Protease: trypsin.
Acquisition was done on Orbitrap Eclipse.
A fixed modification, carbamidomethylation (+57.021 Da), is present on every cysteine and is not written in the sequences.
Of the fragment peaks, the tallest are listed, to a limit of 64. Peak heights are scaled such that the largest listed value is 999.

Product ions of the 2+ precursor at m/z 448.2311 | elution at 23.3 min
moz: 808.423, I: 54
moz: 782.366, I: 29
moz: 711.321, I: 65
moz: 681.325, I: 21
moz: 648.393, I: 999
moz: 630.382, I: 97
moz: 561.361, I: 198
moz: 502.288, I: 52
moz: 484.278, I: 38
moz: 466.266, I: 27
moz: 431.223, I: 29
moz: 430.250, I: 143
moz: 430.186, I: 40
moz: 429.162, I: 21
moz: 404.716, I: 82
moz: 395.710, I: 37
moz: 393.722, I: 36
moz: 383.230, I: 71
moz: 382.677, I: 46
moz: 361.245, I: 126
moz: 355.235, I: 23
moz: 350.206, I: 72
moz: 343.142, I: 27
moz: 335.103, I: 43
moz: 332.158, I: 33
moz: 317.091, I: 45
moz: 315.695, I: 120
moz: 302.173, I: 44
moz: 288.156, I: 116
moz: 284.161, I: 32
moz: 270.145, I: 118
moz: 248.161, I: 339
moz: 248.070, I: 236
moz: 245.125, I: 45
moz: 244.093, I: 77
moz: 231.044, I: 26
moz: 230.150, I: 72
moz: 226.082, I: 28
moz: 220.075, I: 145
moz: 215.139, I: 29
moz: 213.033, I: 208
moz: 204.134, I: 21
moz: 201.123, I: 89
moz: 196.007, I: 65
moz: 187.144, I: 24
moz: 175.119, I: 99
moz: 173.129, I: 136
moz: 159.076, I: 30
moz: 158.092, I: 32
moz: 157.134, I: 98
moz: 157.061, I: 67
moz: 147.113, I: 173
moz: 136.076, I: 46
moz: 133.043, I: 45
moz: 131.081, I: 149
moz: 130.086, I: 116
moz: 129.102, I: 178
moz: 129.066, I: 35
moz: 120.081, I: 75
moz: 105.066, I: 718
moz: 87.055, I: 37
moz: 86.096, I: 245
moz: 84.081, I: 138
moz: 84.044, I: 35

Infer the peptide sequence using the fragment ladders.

With a charge of 2+, the precursor at m/z 448.2311 amounts to 894.448 Da as a neutral molecule.

From a start of water plus a proton (19.018), the y ions read from the C-terminal end:
y1 147.113: +128.095 = K
y2 248.161: +101.048 = T
y3 361.245: +113.084 = L/I
y5 561.361: +200.116 = a gap (could be L/I + S, or T + V, in either order)
y6 648.393: +87.032 = S
y7 808.423: +160.030 = C(+57.02)
Step from the final y ion to the whole peptide (MH+): 87.03 = S

b series, reading in from the N-terminus, initial value a proton (1.007):
b2 248.070: +247.063 = a gap (could be C(+57.02) + S, in either order)
b3 335.103: +87.033 = S

That gives SCS<200.116>LTK; these steps do not settle the rest. L stands for leucine or isoleucine, which have the same mass.

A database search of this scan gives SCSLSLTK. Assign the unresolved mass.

200.116 Da is LS, whose residues add up to 200.116.
The whole peptide comes to 894.448 Da, against 894.448 measured.

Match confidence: confident, 99%
Fragment annotation:
| m/z | ion |
|---|---|
| 147.113 | y1 +K |
| 248.161 | y2 +T |
| 361.245 | y3 +L |
| 561.361 | y5 +LS |
| 648.393 | y6 +S |
| 808.423 | y7 +C |
| 404.716 | y7^2 |
| 248.070 | b2 +SC |
| 335.103 | b3 +S |
| 129.102 | y1-H2O |
| 130.086 | y1-NH3 |
| 230.150 | y2-H2O |
| 630.382 | y6-H2O |
| 315.695 | y6-H2O^2 |
| 395.710 | y7-H2O^2 |
| 317.091 | b3-H2O |
| 220.075 | a2 |
| 173.129 | internal SL-CO |
| 187.144 | internal LT-CO |
| 201.123 | internal SL |
| 215.139 | internal LT |
| 270.145 | internal SLS-H2O |
| 284.161 | internal SLT-H2O |
| 288.156 | internal SLS |
| 302.173 | internal SLT |
| 84.081 | Imm-K-NH3 |
| 86.096 | Imm-L/I |
| 133.043 | Imm-C(cam) |